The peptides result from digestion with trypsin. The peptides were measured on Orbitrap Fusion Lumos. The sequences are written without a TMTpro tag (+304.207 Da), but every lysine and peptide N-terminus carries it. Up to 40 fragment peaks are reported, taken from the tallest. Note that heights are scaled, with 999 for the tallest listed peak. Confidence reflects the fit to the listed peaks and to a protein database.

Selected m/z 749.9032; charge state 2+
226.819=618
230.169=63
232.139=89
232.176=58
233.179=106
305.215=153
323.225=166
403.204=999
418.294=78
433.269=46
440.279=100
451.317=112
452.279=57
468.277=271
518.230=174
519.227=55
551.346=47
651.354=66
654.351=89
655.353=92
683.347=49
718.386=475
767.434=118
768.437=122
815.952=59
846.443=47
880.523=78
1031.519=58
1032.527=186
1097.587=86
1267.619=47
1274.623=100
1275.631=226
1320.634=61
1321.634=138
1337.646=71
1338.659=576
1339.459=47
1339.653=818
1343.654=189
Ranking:
1. YWLITN(deam)GNGR (high, 98%)
Modifications: deamidation on N6
Elemental formula: C62[13C]7H104N16[15N]2O19
Error: +1.2 ppm
Share of listed intensity explained: 30%
Backbone bonds with an ion: 7 of 9
Order not fixed by the main ion series: G7-N8, G9-R10
Interpreted peaks: 232.14 y2, 305.22 intact tag, 403.20 y4, 440.28 a1, 468.28 b1, 518.23 y5, 654.35 b2, 767.43 b3, 880.52 b4, 1031.52 y9